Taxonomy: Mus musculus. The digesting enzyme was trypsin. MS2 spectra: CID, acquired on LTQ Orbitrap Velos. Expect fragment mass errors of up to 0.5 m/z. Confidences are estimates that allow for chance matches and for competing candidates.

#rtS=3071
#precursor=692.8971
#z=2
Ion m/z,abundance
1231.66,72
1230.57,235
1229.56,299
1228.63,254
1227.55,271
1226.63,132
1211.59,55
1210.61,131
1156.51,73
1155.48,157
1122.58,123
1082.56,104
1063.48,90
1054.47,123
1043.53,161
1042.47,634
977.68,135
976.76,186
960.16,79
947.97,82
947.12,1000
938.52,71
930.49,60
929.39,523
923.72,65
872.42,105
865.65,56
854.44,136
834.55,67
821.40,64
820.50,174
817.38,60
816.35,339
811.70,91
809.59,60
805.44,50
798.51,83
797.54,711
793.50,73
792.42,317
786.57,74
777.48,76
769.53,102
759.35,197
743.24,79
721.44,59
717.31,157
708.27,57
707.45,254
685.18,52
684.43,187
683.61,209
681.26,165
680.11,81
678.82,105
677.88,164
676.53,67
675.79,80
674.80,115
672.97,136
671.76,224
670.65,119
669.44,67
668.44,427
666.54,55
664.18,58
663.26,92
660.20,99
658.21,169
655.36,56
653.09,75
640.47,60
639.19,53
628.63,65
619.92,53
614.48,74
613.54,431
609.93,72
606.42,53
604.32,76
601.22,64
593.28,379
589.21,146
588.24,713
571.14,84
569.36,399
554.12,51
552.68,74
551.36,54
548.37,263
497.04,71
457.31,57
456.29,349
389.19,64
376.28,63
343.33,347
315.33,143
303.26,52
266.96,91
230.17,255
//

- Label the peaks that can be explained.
  y2 = 303.26, y4 = 588.24, y5 = 717.31, y6 = 816.35, y7 = 929.39, y8 = 1042.47, b1 = 343.33, b2 = 456.29, b3 = 569.36, b4 = 668.44, b5 = 797.54, b6 = 854.44, b7 = 1082.56, b8 = 1210.61, b3-H2O = 551.36, a1 = 315.33, a4 = 640.47, a5 = 769.53, b2 iso1 = 457.31, y4 iso1 = 589.21, b4 iso1 = 669.44, b5 iso1 = 798.51, y6 iso1 = 817.38, y7 iso1 = 930.49, y8 iso1 = 1043.53, b8 iso1 = 1211.59

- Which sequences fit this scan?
  (tmt)-LIIVEGC(nem)QR
Probability: 99%
Other candidates: none found

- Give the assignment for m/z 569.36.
  Assignment for m/z 569.36: b3, i.e. the first 3 residues (LII), charge 1+.

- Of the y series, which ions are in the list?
  y2, y4, y5, y6, y7 and y8.

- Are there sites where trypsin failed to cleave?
  Missed cleavages: none.

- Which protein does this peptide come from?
  Sodium/potassium-transporting ATPase subunit alpha-1 (Atp1a1, Q8VDN2), residues 699 to 707 (shared; other genes: 4).